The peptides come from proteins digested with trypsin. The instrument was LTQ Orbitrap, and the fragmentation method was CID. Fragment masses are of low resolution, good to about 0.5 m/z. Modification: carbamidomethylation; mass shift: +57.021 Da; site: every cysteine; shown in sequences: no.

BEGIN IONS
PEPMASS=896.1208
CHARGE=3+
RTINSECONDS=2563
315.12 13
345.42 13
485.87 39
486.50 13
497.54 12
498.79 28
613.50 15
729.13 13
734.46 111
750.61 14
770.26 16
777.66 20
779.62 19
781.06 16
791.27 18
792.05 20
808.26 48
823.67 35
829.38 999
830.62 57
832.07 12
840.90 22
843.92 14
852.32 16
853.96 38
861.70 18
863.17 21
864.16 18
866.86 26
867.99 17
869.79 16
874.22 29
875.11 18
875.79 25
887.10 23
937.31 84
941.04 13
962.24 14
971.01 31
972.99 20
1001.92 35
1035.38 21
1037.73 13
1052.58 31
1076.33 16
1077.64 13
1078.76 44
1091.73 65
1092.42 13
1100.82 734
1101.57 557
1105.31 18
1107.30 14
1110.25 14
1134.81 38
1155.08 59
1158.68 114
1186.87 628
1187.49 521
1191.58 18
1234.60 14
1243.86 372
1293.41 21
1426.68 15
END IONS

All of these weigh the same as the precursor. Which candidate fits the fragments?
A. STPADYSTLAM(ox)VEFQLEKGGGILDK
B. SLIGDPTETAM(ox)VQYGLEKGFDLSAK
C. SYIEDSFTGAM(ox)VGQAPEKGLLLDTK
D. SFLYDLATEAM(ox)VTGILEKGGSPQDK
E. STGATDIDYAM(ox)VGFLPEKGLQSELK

Choose B, SLIGDPTETAM(ox)VQYGLEKGFDLSAK. Count the b and y ions that match: 3 for A, 16 for B, 4 for C, 2 for D and 2 for E.

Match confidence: high, 99%
Ions assigned:
734.46	y(20)+++
829.38	y(23)+++
887.10	y(16)++
937.31	y(17)++
1001.92	y(18)++
1052.58	y(19)++
1100.82	y(20)++
1158.68	y(21)++
1186.87	y(22)++
1243.86	y(23)++